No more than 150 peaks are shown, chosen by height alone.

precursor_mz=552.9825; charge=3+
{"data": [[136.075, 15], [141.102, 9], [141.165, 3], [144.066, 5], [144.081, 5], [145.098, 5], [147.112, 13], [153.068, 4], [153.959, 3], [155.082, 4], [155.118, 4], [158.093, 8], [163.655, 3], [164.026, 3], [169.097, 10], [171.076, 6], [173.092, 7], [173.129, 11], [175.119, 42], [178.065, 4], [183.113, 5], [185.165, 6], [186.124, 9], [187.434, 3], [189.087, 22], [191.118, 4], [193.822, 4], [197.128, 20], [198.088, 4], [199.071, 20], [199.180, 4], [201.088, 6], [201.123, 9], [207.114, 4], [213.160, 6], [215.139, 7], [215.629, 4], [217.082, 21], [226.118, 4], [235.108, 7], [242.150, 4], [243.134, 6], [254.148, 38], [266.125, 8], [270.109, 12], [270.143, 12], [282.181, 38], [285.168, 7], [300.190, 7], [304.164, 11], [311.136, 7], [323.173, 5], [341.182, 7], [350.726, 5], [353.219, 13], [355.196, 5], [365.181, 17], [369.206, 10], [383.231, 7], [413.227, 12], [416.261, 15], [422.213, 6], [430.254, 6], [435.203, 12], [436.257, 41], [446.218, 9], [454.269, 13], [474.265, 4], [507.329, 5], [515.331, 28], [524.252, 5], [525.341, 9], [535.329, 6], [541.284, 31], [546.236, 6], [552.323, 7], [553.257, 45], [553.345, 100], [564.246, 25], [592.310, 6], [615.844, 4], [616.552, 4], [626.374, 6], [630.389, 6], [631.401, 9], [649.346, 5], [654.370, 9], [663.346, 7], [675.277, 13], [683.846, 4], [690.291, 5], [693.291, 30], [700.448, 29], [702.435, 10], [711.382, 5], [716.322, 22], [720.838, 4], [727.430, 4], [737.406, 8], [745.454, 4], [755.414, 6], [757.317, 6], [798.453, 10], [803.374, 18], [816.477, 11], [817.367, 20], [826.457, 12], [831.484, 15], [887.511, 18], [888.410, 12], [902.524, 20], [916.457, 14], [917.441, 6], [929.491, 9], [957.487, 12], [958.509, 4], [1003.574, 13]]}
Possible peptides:
1) RQQQLTAMK[+57.0215]VIQR	weak
2) RQQQLTAMK[+57.0215]VLQR	weak
Interpreted peaks, taking the likeliest candidate: y1-NH3+ (158.093) | y1+ (175.119) | b3++ (207.114) | b2+ (285.168) | y5++ (350.726) | b6-H2O++ (369.206) | b3+ (413.227) | y3+ (416.261) | y4+ (515.331) | b4-NH3+ (524.252) | b4+ (541.284) | a5+ (626.374) | b5+ (654.370) | y5+ (700.448) | b6-H2O+ (737.406) | b6+ (755.414) | a7+ (798.453) | b7+ (826.457) | y6+ (831.484) | y7+ (902.524) | b8+ (957.487) | y8+ (1003.574)

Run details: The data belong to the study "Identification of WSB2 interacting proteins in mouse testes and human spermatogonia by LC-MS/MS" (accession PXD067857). Species listed for the study: Homo sapiens and Mus musculus. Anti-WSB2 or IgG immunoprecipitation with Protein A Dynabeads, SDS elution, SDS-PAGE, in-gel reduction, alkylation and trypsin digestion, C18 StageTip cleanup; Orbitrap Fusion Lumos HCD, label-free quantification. Sample conditions: material: testis lysate; treatment: anti-WSB2 pull-down. The proteins were cleaved with trypsin. Mass spectrometer: Orbitrap Fusion Lumos. Multiply charged fragments may be listed at their singly charged m/z, since the data were charge-deconvoluted.